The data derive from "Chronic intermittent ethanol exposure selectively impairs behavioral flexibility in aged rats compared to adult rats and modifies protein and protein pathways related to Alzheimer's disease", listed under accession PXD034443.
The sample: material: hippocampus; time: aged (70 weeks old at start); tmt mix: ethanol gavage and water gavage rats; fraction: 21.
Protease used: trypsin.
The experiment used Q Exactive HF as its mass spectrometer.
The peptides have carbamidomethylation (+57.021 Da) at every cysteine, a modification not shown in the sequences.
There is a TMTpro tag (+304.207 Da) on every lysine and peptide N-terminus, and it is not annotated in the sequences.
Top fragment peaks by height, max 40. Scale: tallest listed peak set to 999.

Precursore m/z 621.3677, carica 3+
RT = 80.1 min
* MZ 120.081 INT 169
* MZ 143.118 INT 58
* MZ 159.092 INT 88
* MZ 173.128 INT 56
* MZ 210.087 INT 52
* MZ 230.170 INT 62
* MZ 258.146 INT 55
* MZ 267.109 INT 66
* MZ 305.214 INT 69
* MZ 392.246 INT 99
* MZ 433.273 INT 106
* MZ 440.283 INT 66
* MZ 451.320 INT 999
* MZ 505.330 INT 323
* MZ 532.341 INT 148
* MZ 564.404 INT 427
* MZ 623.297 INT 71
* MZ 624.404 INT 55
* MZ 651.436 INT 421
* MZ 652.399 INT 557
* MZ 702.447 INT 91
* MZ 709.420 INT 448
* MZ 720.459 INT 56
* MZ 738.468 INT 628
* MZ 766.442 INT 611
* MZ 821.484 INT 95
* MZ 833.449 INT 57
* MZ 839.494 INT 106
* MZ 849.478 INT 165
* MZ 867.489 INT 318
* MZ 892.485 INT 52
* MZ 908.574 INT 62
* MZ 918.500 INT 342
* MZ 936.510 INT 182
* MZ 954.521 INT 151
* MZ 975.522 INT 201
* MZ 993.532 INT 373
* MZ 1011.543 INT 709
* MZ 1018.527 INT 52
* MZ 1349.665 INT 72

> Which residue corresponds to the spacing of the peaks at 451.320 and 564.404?
A difference of 113.084 is observed; it matches leucine or isoleucine (L/I), residue mass 113.084.

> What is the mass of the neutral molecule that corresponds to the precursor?
1861.081 Da = 3 × (m/z − 1.00728).

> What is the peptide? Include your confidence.
- SLFGGTSGLSSLK | 0.99

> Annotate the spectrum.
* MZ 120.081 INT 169 imm F
* MZ 143.118 INT 58 n/a
* MZ 159.092 INT 88 n/a
* MZ 173.128 INT 56 n/a
* MZ 210.087 INT 52 n/a
* MZ 230.170 INT 62 n/a
* MZ 258.146 INT 55 SGL internal
* MZ 267.109 INT 66 n/a
* MZ 305.214 INT 69 tag ion
* MZ 392.246 INT 99 b1+
* MZ 433.273 INT 106 n/a
* MZ 440.283 INT 66 n/a
* MZ 451.320 INT 999 y1+
* MZ 505.330 INT 323 b2+
* MZ 532.341 INT 148 n/a
* MZ 564.404 INT 427 y2+
* MZ 623.297 INT 71 n/a
* MZ 624.404 INT 55 a3+
* MZ 651.436 INT 421 y3+
* MZ 652.399 INT 557 b3+
* MZ 702.447 INT 91 n/a
* MZ 709.420 INT 448 b4+
* MZ 720.459 INT 56 y4-H2O+
* MZ 738.468 INT 628 y4+
* MZ 766.442 INT 611 b5+
* MZ 821.484 INT 95 n/a
* MZ 833.449 INT 57 n/a
* MZ 839.494 INT 106 a6+
* MZ 849.478 INT 165 b6-H2O+
* MZ 867.489 INT 318 b6+
* MZ 892.485 INT 52 n/a
* MZ 908.574 INT 62 y6+
* MZ 918.500 INT 342 n/a
* MZ 936.510 INT 182 b7-H2O+
* MZ 954.521 INT 151 b7+
* MZ 975.522 INT 201 n/a
* MZ 993.532 INT 373 b8-H2O+
* MZ 1011.543 INT 709 b8+
* MZ 1018.527 INT 52 n/a
* MZ 1349.665 INT 72 n/a

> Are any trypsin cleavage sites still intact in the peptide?
No site was missed.

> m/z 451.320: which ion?
m/z 451.320 is identified as y1+, representing the last residue (K), charge 1+.